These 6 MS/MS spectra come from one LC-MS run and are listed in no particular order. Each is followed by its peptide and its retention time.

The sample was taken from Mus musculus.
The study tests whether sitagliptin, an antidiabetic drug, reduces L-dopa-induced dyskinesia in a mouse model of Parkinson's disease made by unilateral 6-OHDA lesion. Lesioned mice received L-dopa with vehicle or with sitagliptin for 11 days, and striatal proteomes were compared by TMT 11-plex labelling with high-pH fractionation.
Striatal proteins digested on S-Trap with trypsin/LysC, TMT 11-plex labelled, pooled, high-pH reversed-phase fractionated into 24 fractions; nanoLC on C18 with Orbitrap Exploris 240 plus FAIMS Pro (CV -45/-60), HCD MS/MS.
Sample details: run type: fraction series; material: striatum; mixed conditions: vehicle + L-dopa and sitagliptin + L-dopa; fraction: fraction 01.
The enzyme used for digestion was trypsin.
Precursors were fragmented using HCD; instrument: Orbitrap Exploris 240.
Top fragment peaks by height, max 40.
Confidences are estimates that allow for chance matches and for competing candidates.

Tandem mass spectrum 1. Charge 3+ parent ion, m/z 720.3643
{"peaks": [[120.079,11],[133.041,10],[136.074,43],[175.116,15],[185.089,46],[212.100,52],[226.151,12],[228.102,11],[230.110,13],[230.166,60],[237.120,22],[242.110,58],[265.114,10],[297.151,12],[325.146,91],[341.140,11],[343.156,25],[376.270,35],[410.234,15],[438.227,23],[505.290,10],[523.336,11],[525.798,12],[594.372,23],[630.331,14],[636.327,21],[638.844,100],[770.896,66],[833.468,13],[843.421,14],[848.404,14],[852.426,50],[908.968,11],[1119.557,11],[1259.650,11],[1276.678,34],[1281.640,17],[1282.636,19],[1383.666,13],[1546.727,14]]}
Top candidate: [+42.0106]-AAGTLYTYPENWRAFK[+229.1629]
Match probability: 99%
Fragment ions: 376.27 y1+, 523.34 y2+, 594.37 y3+, 525.80 y6++, 1276.68 y8+, 638.84 y8++, 770.90 y10++, 852.43 y11++, 908.97 y12++, 185.09 b2+, 242.11 b3+, 343.16 b4+, 1259.65 y8-NH3+, 630.33 y8-NH3++, 843.42 y11-H2O++, 325.15 b4-H2O+, 438.23 b5-H2O+, 212.10 int(AGT-H2O), 230.11 int(AGT), 237.12 int(YT-CO), 265.11 int(YT), 341.14 int(PEN), 120.08 Imm-F, 136.07 Imm-Y, 230.17 whole tag
tR = 88.8 min

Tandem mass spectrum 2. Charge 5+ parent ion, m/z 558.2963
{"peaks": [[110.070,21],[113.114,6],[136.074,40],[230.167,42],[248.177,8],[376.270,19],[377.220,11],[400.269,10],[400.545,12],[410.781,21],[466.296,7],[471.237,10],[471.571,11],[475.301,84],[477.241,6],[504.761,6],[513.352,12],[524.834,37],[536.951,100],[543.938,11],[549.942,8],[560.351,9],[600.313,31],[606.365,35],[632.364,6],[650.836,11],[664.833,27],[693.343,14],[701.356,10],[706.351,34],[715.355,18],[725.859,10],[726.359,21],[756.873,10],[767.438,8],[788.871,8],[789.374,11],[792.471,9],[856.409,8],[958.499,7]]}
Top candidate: [+229.1629]-AVIHYRDDETM[+15.9949]YVESK[+229.1629]K[+229.1629]
Match probability: 99%
Fragment ions: 376.27 y1+, 410.78 y3++, 475.30 y4++, 524.83 y5++, 606.37 y6++, 400.27 b2+, 513.35 b3+, 600.31 b8++, 400.55 b8+++, 664.83 b9++, 715.36 b10++, 477.24 b10+++, 788.87 b11++, 466.30 y4-H2O++, 706.35 b10-H2O++, 110.07 Imm-H, 136.07 Imm-Y, 230.17 whole tag, 789.37 b11++ 13C
tR = 44.0 min

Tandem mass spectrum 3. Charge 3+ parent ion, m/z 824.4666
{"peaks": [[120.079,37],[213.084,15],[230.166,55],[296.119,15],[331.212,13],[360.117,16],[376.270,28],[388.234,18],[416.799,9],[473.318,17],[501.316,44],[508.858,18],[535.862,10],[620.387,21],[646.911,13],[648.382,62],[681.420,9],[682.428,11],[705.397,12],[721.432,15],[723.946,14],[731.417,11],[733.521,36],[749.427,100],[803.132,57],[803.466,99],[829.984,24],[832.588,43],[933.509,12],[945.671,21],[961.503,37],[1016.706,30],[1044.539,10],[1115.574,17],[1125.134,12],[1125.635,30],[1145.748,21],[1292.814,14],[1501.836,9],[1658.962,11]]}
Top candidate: [+229.1629]-TGLFTPDM[+15.9949]AFEAIVK[+229.1629]K[+229.1629]
Match probability: 99%
Fragment ions: 376.27 y1+, 733.52 y2+, 832.59 y3+, 416.80 y3++, 945.67 y4+, 1016.71 y5+, 508.86 y5++, 1145.75 y6+, 1292.81 y7+, 646.91 y7++, 682.43 y8++, 331.21 b1+, 388.23 b2+, 501.32 b3+, 648.38 b4+, 749.43 b5+, 961.50 b7+, 1658.96 y11-CH4SO+, 731.42 b5-H2O+, 1044.54 b8-CH4SO+, 1115.57 b9-CH4SO+, 473.32 a3+, 620.39 a4+, 721.43 a5+, 933.51 a7+, 803.13 prec-CH4SO+++, 213.08 int(PD), 360.12 int(PDM[+15.9949]), 120.08 Imm-F, 230.17 whole tag, 803.47 prec-CH4SO+++ 13C
tR = 96.1 min

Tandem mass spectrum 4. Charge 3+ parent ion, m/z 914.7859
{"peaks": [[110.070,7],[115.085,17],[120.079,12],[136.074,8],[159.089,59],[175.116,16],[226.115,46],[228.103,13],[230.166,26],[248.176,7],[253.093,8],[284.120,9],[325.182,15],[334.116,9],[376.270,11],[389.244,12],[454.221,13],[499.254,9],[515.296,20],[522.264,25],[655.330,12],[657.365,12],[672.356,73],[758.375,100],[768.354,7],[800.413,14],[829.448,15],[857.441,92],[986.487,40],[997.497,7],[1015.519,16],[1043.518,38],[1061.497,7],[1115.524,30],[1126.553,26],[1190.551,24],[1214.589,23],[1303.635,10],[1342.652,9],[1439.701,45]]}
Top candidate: [+229.1629]-LGDQDVWM[+15.9949]LPQVEWQPGETLR
Match probability: 99%
Fragment ions: 175.12 y1+, 389.24 y3+, 672.36 y6+, 800.41 y7+, 986.49 y8+, 1115.52 y9+, 1214.59 y10+, 1342.65 y11+, 1439.70 y12+, 515.30 b3+, 758.38 b5+, 857.44 b6+, 1043.52 b7+, 1190.55 b8+, 1303.64 b9+, 655.33 y6-NH3+, 1126.55 b8-CH4SO+, 829.45 a6+, 1015.52 a7+, 226.12 int(PQ), 284.12 int(PGE), 325.18 int(PQV), 334.12 int(WM[+15.9949]), 454.22 int(PQVE), 768.35 int(PQVEWQ), 159.09 Imm-W, 230.17 whole tag
tR = 109.3 min

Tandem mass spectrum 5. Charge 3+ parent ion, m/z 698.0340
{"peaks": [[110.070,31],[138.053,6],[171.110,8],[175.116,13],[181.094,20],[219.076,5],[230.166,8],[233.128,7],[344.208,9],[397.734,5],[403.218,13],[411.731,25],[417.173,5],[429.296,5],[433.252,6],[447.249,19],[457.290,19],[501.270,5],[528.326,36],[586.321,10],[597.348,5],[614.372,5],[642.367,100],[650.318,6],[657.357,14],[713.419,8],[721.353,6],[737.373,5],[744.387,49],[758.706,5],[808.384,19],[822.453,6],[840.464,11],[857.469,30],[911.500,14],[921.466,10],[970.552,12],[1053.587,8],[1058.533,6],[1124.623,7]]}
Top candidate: [+229.1629]-NIANPTAM[+15.9949]LLSATNM[+15.9949]LR
Match probability: 99%
Fragment ions: 175.12 y1+, 650.32 y5+, 721.35 y6+, 808.38 y7+, 921.47 y8+, 344.21 b1+, 457.29 b2+, 528.33 b3+, 642.37 b4+, 840.46 b6+, 911.50 b7+, 1058.53 b8+, 586.32 y5-CH4SO+, 657.36 y6-CH4SO+, 744.39 y7-CH4SO+, 857.47 y8-CH4SO+, 970.55 y9-CH4SO+, 822.45 b6-H2O+, 429.30 a2+, 614.37 a4+, 219.08 int(AM[+15.9949]), 417.17 int(PTAM[+15.9949]), 230.17 whole tag
tR = 82.4 min

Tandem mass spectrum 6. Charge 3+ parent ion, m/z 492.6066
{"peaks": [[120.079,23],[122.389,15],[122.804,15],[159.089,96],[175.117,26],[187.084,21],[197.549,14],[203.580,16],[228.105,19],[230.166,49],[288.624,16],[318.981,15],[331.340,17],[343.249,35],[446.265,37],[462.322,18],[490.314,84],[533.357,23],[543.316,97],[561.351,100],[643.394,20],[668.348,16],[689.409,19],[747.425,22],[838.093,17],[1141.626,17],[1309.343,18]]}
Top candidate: [+229.1629]-LFAWADPTGIR
Match probability: 99%
Fragment ions: 175.12 y1+, 446.27 y4+, 543.32 y5+, 343.25 b1+, 490.31 b2+, 561.35 b3+, 747.43 b4+, 462.32 a2+, 533.36 a3+, 120.08 Imm-F, 159.09 Imm-W, 230.17 whole tag
tR = 95.4 min